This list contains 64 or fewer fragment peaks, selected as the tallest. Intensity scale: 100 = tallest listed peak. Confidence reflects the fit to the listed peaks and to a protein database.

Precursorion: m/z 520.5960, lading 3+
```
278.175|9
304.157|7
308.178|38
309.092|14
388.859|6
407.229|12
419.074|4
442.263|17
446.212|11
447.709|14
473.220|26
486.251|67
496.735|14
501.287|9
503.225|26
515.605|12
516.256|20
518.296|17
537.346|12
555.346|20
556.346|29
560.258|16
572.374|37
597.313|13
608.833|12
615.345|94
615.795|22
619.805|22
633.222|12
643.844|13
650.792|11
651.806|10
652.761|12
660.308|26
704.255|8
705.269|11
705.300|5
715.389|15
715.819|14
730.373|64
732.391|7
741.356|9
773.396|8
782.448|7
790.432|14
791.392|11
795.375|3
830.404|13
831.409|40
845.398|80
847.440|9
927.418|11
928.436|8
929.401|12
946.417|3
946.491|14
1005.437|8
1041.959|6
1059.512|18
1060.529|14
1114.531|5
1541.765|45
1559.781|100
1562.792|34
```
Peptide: KIAELC[Carbamidomethyl]DDPK[hydroxyisobutyryl]ER (0.90)
Mass error: +0.0 ppm
Explained intensity: 38%
Cleavages seen: 7 of 11
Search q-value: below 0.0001
Protein match: Vinculin (Vcl, Q64727)
Position in protein: 417-428
Taxon: Mus musculus
Neutral mass: 1558.766 Da
Residues whose order the peaks leave open: K1-E4, E11-R12
Annotation: y2 +ER (304.157), y3 +K[hydroxyisobutyryl] (518.296), y4 +P (615.345), y4++ (308.178), y5 +D (730.373), y6 +D (845.398), y7 +C[Carbamidomethyl] (1005.437), y7++ (503.225), b4 (442.263), b5 +L (555.346), b5++ (278.175), b6 +C[Carbamidomethyl] (715.389), b7 +D (830.404), b8++ +D (473.220), y10-H2O++ (650.792), b5-H2O (537.346), b8-H2O (927.418), b10-H2O++ (619.805)

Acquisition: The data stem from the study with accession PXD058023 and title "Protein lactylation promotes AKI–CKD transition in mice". Origin (species): Mus musculus. Proteolysis: trypsin. The peptides were measured on timsTOF Pro. Note that fragments of known charge are reported as if singly charged.